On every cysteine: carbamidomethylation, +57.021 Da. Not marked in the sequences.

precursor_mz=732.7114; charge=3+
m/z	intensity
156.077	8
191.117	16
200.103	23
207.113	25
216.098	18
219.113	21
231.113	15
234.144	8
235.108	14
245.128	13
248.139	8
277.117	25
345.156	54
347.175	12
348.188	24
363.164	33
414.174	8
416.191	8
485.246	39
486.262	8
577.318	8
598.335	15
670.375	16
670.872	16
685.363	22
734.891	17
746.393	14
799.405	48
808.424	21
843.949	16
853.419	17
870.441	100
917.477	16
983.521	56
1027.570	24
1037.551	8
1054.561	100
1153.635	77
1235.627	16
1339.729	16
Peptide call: FSQFAFESVVAIANSLHNSK
Reliability: very strong
Molecular formula: C100H150N26O30; Precursor mass error: +5.1 ppm; Explained intensity: 84%; Source protein: Dedicator of cytokinesis protein 8 (DOCK8, Q8NF50); Protein positions: 816-835; Order not shown by the fragments: F1-S2, S8-V9, S19-K20
Labelled peaks: internal-FA-CO at 191.117 | a2 at 207.113 | internal-SQ at 216.098 | internal-FA at 219.113 | y2 at 234.144 | b2 at 235.108 | internal-FE at 277.117 | b3-H2O at 345.156 | y3 at 348.188 | b3 at 363.164 | y4 at 485.246 | y11^2+ at 577.318 | y5 at 598.335 | y13^2+ at 670.375 | y13^2+ iso1 at 670.872 | y6 at 685.363 | y14^2+ at 734.891 | y7 at 799.405 | y15^2+ at 808.424 | y16^2+ at 843.949 | y8-NH3 at 853.419 | y8 at 870.441 | y17^2+ at 917.477 | y9 at 983.521 | y10-NH3 at 1037.551 | y10 at 1054.561 | y11 at 1153.635 | y13 at 1339.729

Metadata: This one is from Homo sapiens. Sample conditions: material: peripheral blood mononuclear cell nuclear extract; treatment: none (nuclear proteome); extract: nuclear extract, FASP digest; method: label-free, SAX fractionation; fraction: SAX pH 4. Ions fragmented via HCD.